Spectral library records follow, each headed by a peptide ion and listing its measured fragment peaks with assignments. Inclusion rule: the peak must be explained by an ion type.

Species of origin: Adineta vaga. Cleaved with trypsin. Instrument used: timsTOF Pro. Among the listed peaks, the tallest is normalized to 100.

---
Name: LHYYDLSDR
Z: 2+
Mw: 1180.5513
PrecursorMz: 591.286
ions:
- mz: 223.1549
  intensity: 7
  annotation: "a2"
- mz: 251.1516
  intensity: 12
  annotation: "b2"
- mz: 273.1361
  intensity: 7
  annotation: "internal HY-CO"
- mz: 301.1313
  intensity: 3
  annotation: "internal HY"
- mz: 414.2119
  intensity: 12
  annotation: "b3"
- mz: 442.1646
  intensity: 4
  annotation: "internal YYD"
- mz: 490.2639
  intensity: 17
  annotation: "y4"
- mz: 525.7356
  intensity: 3
  annotation: "y8-H2O++"
- mz: 588.2641
  intensity: 2
  annotation: "y5-NH3"
- mz: 605.2898
  intensity: 16
  annotation: "y5"
- mz: 692.3066
  intensity: 4
  annotation: "b5"
- mz: 768.3533
  intensity: 47
  annotation: "y6"
- mz: 914.3969
  intensity: 3
  annotation: "y7-NH3"
- mz: 931.4157
  intensity: 100
  annotation: "y7"
- mz: 1068.4788
  intensity: 67
  annotation: "y8"
- mz: 1181.5590
  intensity: 52
  annotation: "precursor"
Confidence in the match: near certain, 99%

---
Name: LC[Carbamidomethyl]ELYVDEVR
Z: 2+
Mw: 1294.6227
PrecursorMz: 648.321
ions:
- mz: 246.1287
  intensity: 7
  annotation: "a2"
- mz: 274.1229
  intensity: 11
  annotation: "b2"
- mz: 290.0808
  intensity: 10
  annotation: "internal C[Carbamidomethyl]E"
- mz: 403.1657
  intensity: 31
  annotation: "b3"
- mz: 403.2355
  intensity: 6
  annotation: "y3"
- mz: 518.2563
  intensity: 26
  annotation: "y4"
- mz: 617.3275
  intensity: 68
  annotation: "y5"
- mz: 679.3138
  intensity: 8
  annotation: "b5"
- mz: 780.3900
  intensity: 88
  annotation: "y6"
- mz: 893.4736
  intensity: 75
  annotation: "y7"
- mz: 1004.5018
  intensity: 14
  annotation: "y8-H2O"
- mz: 1022.5165
  intensity: 100
  annotation: "y8"
- mz: 1164.5343
  intensity: 8
  annotation: "y9-H2O"
- mz: 1182.5461
  intensity: 31
  annotation: "y9"
Confidence in the match: near certain, 99%